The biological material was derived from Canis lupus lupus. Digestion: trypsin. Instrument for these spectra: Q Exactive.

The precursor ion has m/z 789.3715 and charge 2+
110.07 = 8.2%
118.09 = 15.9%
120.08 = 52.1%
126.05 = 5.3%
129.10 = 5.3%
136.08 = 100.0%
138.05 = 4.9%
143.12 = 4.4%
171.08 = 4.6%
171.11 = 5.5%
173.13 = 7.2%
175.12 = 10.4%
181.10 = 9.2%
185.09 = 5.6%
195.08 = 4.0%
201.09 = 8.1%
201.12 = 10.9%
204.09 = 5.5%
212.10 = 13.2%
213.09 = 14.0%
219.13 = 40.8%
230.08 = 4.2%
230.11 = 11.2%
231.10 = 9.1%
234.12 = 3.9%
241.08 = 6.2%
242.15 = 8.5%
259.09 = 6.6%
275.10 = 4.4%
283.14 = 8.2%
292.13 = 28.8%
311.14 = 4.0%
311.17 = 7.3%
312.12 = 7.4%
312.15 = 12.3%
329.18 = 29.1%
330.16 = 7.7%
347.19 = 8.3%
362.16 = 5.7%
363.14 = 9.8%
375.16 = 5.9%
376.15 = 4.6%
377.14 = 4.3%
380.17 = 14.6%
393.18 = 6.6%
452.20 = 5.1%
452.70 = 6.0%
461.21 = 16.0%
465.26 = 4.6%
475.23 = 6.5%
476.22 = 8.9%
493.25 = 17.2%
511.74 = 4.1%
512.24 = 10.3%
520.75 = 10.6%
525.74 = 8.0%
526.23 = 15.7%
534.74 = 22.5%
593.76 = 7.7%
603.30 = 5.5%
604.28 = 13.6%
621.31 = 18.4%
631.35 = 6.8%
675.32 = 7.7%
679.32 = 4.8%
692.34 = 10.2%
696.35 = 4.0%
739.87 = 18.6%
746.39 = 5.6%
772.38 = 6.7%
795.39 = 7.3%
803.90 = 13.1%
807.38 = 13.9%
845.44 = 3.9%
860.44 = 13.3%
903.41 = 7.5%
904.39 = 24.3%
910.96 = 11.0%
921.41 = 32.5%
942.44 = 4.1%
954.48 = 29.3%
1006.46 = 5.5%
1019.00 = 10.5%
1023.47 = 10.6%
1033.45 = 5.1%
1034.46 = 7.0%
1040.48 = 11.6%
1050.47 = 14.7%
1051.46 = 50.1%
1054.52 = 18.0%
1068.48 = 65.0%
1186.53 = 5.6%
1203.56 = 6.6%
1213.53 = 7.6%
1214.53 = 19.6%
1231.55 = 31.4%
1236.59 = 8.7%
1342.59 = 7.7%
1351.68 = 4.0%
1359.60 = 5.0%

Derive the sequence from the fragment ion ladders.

Precursor m/z 789.3715 at 2+ works out to 1576.728 Da neutral mass.

y series read C-terminus first; origin at water plus a proton (19.018):
y1 118.09: +99.07 = V
y2 219.13: +101.04 = T
y3 347.19: +128.06 = Q
Intact peptide (MH+) less the final y ion: 1230.55 = a gap that this step does not resolve

b ladder from the N-terminus, baseline proton = 1.007:
b ion 380.17: +379.16 = a gap that this step does not resolve
b ion 493.25: +113.08 = L/I
b ion 621.31: +128.06 = Q
b ion 692.34: +71.03 = A
b ion 807.38: +115.04 = D
b ion 921.41: +114.03 = N
b ion 1068.48: +147.07 = F
b ion 1231.55: +163.07 = Y
b ion 1359.60: +128.05 = Q
Subtracting water and the last b ion from MH+: 200.13 = a gap, perhaps L/I + S, or T + V

Putting the steps together: <gap 379.16>LQADNFYQTV. This is not a full sequence. I and L are not distinguished.

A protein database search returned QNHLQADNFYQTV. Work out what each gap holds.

QNH accounts for the 379.16 gap (calc. 379.160).
The whole peptide comes to 1576.727 Da, against 1576.728 measured.

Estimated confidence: firm, 99%
Assigned peaks:
  118.09 y1
  219.13 y2
  347.19 y3
  380.17 b3
  493.25 b4
  621.31 b5
  692.34 b6
  807.38 b7
  921.41 b8
  461.21 b8²⁺
  1068.48 b9
  534.74 b9²⁺
  1231.55 b10
  1359.60 b11
  201.12 y2-H2O
  329.18 y3-H2O
  330.16 y3-NH3
  362.16 b3-H2O
  363.14 b3-NH3
  476.22 b4-NH3
  603.30 b5-H2O
  604.28 b5-NH3
  675.32 b6-NH3
  903.41 b8-H2O
  904.39 b8-NH3
  452.20 b8-H2O²⁺
  452.70 b8-NH3²⁺
  1050.47 b9-H2O
  1051.46 b9-NH3
  525.74 b9-H2O²⁺
  526.23 b9-NH3²⁺
  1213.53 b10-H2O
  1214.53 b10-NH3
  1342.59 b11-NH3
  465.26 a4
  1203.56 a10
  212.10 int(QT-H2O)
  230.08 int(DN)
  230.11 int(QT)
  242.15 int(LQ)
  283.14 int(FY-CO)
  292.13 int(YQ)
  311.14 int(FY)
  375.16 int(YQT-H2O)
  377.14 int(DNF)
  393.18 int(YQT)
  110.07 H immonium
  120.08 F immonium
  136.08 Y immonium